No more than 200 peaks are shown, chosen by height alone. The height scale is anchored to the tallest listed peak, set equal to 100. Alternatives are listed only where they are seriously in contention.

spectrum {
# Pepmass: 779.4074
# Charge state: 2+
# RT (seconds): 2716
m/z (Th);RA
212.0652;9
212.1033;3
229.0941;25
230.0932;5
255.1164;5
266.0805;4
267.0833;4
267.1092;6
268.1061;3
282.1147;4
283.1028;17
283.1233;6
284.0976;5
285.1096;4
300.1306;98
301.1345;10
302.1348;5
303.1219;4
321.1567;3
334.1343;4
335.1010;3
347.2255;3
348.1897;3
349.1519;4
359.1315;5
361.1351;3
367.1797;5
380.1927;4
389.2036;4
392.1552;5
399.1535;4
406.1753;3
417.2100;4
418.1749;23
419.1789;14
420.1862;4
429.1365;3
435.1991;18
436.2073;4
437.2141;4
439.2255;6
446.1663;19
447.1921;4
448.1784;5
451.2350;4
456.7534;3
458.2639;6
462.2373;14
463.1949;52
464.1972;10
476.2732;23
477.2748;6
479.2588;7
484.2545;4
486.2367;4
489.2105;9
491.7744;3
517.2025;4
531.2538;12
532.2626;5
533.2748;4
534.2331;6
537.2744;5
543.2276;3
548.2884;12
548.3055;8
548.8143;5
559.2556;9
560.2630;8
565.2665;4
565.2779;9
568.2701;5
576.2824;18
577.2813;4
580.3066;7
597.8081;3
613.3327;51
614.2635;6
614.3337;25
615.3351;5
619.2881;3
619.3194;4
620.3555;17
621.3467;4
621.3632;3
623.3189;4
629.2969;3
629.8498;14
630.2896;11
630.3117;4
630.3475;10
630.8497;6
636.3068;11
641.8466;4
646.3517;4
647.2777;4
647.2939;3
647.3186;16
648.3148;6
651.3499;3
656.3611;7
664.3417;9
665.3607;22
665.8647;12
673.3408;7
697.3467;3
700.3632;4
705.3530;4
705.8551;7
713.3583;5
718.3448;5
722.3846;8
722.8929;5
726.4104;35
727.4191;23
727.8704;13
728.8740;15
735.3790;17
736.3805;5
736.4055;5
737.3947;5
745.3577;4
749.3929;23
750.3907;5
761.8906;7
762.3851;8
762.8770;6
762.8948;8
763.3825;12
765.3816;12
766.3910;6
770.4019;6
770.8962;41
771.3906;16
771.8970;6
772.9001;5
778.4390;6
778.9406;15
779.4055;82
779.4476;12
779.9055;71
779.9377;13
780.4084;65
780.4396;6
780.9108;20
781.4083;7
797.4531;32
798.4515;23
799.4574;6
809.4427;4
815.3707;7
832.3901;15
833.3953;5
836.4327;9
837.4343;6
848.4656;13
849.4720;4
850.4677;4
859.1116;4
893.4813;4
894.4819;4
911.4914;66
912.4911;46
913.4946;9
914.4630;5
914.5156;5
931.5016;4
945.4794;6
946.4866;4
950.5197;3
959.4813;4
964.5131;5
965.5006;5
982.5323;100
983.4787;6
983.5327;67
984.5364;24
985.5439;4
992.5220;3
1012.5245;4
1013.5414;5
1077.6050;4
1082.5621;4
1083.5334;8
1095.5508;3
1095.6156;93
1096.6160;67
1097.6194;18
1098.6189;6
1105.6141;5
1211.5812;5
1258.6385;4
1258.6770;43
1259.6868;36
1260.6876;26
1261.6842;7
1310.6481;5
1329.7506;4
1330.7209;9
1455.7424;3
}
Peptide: NNAYLANAIHEVTK, 99%
Chemical formula: C68H108N20O22 | Monoisotopic mass: 1556.7947 Da | Mass error: +3.6 ppm | Share of listed intensity explained: 69% | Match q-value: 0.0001 | Residues the ladder does not order: T13-K14
Fragment ions: 212.0652 is b2-17; 229.0941 is b2; 267.1092 is HE internal; 282.1147 is b3-18; 283.1028 is b3-17; 300.1306 is b3; 301.1345 is b3 iso1; 347.2255 is y3; 348.1897 is AYL internal; 349.1519 is NAY internal; 380.1927 is IHE internal; 435.1991 is a4; 446.1663 is b4-17; 458.2639 is y4-18; 462.2373 is NAYL internal; 463.1949 is b4; 464.1972 is b4 iso1; 476.2732 is y4; 477.2748 is y4 iso1; 479.2588 is IHEV internal; 491.7744 is y9^2+; 548.3055 is y10^2+; 559.2556 is b5-17; 576.2824 is b5; 577.2813 is b5 iso1; 613.3327 is y5; 614.3337 is y5 iso1; 615.3351 is y5 iso2; 619.3194 is a6; 629.2969 is b6-18; 629.8498 is y11^2+; 630.2896 is b6-17; 630.3475 is y11^2+ iso1; 630.8497 is y11^2+ iso2; 647.3186 is b6; 656.3611 is y12-18^2+; 665.3607 is y12^2+; 665.8647 is y12^2+ iso1; 697.3467 is b13-18^2+; 722.3846 is y13^2+; 722.8929 is y13^2+ iso1; 726.4104 is y6; 727.4191 is y6 iso1; 770.4019 is precursor-18^2+; 770.8962 is precursor-17^2+; 779.4055 is precursor^2+; 779.9055 is precursor^2+ iso1; 780.4084 is precursor^2+ iso2; 780.9108 is precursor^2+ iso3; 797.4531 is y7; 798.4515 is y7 iso1; 799.4574 is y7 iso2; 815.3707 is b8-17; 832.3901 is b8; 833.3953 is b8 iso1; 893.4813 is y8-18; 894.4819 is y8-17; 911.4914 is y8; 912.4911 is y8 iso1; 913.4946 is y8 iso2; 945.4794 is b9; 946.4866 is b9 iso1; 964.5131 is y9-18; 965.5006 is y9-17; 982.5323 is y9; 983.5327 is y9 iso1; 984.5364 is y9 iso2; 985.5439 is y9 iso3; 1077.6050 is y10-18; 1095.6156 is y10; 1096.6160 is y10 iso1; 1097.6194 is y10 iso2; 1098.6189 is y10 iso3; 1211.5812 is b11; 1258.6770 is y11; 1259.6868 is y11 iso1; 1260.6876 is y11 iso2; 1261.6842 is y11 iso3; 1310.6481 is b12

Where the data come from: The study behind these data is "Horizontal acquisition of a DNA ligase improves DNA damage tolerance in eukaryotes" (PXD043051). The sample was obtained from Adineta vaga. Conditions of this sample: material: whole animal soluble protein extract. Protein cleavage by trypsin. MS instrument: timsTOF Pro.